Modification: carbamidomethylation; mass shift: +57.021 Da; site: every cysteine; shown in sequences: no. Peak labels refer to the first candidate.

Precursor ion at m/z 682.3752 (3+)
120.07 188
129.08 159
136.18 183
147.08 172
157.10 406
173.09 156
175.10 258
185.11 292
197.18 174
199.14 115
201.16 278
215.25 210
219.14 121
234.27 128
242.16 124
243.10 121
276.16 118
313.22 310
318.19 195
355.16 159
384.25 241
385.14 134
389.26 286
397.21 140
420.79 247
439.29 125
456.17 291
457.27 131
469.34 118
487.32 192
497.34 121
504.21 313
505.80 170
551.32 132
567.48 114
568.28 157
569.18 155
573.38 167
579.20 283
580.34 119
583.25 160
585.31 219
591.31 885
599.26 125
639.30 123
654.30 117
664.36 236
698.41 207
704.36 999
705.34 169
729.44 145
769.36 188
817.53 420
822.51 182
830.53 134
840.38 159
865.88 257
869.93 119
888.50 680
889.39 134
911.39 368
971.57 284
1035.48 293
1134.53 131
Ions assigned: {"a2 or y1-H2O": 157.10, "y1": 175.10, "b2": 185.11, "y2": 276.16, "b3": 313.22, "y3": 389.26, "b10²⁺": 420.79, "b11²⁺": 456.17, "y4": 504.21, "b12²⁺": 505.80, "b7-NH3 or y10²⁺": 568.28, "b13²⁺": 579.20, "b7": 585.31, "y5": 591.31, "y12²⁺": 639.30, "b8": 698.41, "y6": 704.36, "y6 isotope": 705.34, "b9": 769.36, "y7": 817.53, "b10": 840.38, "y8": 888.50, "y8 isotope": 889.39, "b11": 911.39, "y9": 1035.48, "y10": 1134.53}
Likeliest peptide: ALQGSGAIAAAVM[Oxidation]ALLSDLTR
Confidence in the match: 99%
Chemical formula: C87H153N25O29S
Calculated mass: 2044.0987 Da
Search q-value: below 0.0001
Neutral mass: 2044.104 Da

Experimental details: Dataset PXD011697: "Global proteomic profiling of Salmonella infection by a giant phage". Sample species: Salmonella phage SPN3US. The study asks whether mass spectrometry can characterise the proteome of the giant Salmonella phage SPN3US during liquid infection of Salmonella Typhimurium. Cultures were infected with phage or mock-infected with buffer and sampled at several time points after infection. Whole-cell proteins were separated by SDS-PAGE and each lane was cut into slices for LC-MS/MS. Recorded for this sample: material: cells; medium: M9CA medium with glucose. The protein sample was treated with trypsin for digestion. The instrument used was Orbitrap Fusion Lumos. Fragment m/z values are accurate only to about 0.5.